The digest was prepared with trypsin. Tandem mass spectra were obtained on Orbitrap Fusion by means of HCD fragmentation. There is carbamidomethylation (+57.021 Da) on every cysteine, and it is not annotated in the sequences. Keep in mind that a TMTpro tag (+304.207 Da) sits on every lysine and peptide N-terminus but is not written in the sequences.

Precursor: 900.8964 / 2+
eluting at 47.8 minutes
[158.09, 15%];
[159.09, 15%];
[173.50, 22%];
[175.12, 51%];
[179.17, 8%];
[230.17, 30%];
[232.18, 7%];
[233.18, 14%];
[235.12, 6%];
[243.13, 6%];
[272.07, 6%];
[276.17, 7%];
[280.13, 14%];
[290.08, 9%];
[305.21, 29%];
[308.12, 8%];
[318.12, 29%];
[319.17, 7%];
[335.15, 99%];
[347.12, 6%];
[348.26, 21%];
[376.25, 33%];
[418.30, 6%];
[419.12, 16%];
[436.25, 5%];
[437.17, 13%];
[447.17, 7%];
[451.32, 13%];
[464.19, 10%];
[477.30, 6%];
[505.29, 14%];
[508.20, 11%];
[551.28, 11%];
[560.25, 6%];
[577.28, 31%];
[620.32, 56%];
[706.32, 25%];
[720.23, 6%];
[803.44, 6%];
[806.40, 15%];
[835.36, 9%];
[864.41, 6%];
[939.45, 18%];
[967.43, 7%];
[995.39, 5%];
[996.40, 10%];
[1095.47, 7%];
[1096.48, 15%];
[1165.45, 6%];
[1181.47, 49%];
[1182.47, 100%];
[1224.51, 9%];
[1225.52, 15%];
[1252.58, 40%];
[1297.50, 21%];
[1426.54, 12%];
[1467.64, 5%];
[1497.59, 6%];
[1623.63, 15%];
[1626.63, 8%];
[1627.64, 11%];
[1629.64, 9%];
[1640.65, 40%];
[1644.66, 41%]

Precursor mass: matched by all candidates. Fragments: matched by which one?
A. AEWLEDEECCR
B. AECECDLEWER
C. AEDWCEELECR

C, peptide AEDWCEELECR. Ion matches (b and y): 4 for A, 3 for B and 14 for C.

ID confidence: 99%
Peak identities: y1-NH3 = 158.09, immonium W = 159.09, y1 = 175.12, internal EL = 243.13, internal CE-H2O = 272.07, internal CE = 290.08, tag ion = 305.21, y2-NH3 = 318.12, y2 = 335.15, internal WC = 347.12, a1 = 348.26, b1 = 376.25, internal CEE = 419.12, y3-NH3 = 447.17, y3 = 464.19, a2 = 477.30, b2 = 505.29, y4-NH3 = 560.25, y4 = 577.28, b3 = 620.32, y5 = 706.32, b4 = 806.40, y6 = 835.36, y7 = 995.39, b6 = 1095.47, y8 = 1181.47, b7 = 1224.51